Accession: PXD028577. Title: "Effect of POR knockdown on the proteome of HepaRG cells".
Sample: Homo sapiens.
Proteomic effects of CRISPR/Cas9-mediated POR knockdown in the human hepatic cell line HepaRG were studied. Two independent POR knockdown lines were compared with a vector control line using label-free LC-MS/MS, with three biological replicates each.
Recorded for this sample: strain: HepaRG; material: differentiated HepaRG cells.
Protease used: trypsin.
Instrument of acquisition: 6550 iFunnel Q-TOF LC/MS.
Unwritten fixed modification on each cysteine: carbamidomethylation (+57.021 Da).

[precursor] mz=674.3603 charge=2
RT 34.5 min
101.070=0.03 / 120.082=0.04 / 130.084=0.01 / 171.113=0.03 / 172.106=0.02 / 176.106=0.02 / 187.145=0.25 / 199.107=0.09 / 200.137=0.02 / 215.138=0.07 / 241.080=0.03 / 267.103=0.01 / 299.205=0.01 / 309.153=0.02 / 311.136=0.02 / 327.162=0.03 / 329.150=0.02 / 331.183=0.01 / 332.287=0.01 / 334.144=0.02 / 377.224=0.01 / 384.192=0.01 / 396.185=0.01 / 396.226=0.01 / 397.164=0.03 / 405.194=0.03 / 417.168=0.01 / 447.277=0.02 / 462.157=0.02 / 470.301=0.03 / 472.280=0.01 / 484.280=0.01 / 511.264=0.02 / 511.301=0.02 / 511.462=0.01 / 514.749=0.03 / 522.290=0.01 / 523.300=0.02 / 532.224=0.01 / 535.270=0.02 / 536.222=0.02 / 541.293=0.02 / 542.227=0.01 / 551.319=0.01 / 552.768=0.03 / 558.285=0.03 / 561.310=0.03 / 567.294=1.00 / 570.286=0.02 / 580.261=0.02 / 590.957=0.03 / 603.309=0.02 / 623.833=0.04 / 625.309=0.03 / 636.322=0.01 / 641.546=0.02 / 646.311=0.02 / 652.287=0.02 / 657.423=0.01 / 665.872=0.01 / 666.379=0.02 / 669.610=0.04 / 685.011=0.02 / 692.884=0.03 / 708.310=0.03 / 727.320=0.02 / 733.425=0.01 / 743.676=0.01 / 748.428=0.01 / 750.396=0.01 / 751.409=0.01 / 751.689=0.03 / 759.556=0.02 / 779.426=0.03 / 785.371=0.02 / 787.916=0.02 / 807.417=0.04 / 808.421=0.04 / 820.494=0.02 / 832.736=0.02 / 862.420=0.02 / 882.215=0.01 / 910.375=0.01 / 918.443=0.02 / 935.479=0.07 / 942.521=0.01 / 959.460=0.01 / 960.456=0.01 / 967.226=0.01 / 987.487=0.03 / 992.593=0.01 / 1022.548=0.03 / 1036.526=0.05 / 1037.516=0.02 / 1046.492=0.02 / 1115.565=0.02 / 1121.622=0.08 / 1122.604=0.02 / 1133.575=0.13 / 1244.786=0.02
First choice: TLPTQGIDDFLK
Chance of being right: 99%
Could also be: n/a
Modified residues: none | Molecular formula: C61H98N14O20 | Theoretical neutral mass: 1346.7082 Da | Precursor error: -1.6 ppm | Bonds covered: 7 of 11 | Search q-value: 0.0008 | Organism: Homo sapiens | Measured neutral mass: 1346.706 Da | Order not shown by the fragments: I7-D8, D9-K12
Fragment ions: y4 522.290; y6 750.396; y7 807.417; y8 935.479; y9 1036.526; y10 1133.575; y10(2+) 567.294; y11(2+) 623.833; b2 215.138; b5 541.293; y1-NH3 130.084; y8-NH3 918.443; y10-H2O 1115.565; y10-H2O(2+) 558.285; b8-H2O 808.421; a2 187.145; internal GI 171.113; internal PT 199.107; internal PTQ-H2O 309.153; internal PTQ 327.162; imm. Q 101.070; imm. F 120.082